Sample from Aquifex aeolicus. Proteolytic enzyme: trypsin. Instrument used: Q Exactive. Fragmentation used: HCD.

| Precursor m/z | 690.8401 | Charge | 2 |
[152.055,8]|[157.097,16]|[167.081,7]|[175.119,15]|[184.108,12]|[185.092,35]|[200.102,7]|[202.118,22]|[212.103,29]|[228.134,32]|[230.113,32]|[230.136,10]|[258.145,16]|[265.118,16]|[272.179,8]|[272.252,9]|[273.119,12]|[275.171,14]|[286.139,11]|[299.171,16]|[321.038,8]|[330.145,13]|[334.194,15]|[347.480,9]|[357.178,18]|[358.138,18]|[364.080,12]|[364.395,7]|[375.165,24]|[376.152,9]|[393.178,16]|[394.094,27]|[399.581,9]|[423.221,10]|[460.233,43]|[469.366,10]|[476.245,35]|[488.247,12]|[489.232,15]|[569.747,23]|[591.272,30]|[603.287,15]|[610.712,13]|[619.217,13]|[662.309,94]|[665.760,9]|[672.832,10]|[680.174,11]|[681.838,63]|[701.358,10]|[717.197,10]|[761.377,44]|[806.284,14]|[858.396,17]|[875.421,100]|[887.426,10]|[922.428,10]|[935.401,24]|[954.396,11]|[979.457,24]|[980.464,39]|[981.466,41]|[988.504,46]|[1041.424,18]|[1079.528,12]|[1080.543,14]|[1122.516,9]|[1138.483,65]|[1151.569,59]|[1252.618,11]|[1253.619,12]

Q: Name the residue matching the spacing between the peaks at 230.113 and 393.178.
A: gap=163.065; residue=tyrosine (Y); residue mass=163.063

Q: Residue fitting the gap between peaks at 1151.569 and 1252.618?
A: That is a gap of 101.049, so it matches threonine (T) (residue mass 101.048).

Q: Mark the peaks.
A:
mz,ion
875.42,y9
662.31,y7
681.84,prec-H2O^2+
1151.57,y11
988.50,y10
761.38,y8
476.25,y5
228.13,LN internal
230.11,b2
591.27,y6
212.10,b2-H2O
375.17,b3-H2O
202.12,a2
858.40,y9-NH3
265.12,TY internal
393.18,b3
258.15,y3-NH3
489.23,b4-NH3
275.17,y3
488.25,b4-H2O
1253.62,y12 isotope
1252.62,y12
286.14,VAD internal
701.36,b6-H2O
887.43,b8-H2O
376.15,b3-NH3

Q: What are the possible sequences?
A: QTYLNVADNSGAK
Assignment confidence: high, 99%

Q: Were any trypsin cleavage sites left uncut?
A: None present.

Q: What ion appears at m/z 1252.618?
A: Assignment for m/z 1252.618: y12, i.e. the last 12 residues (TYLNVADNSGAK), charge 1+.

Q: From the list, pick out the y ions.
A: y3, y5, y6, y7, y8, y9, y10, y11 and y12.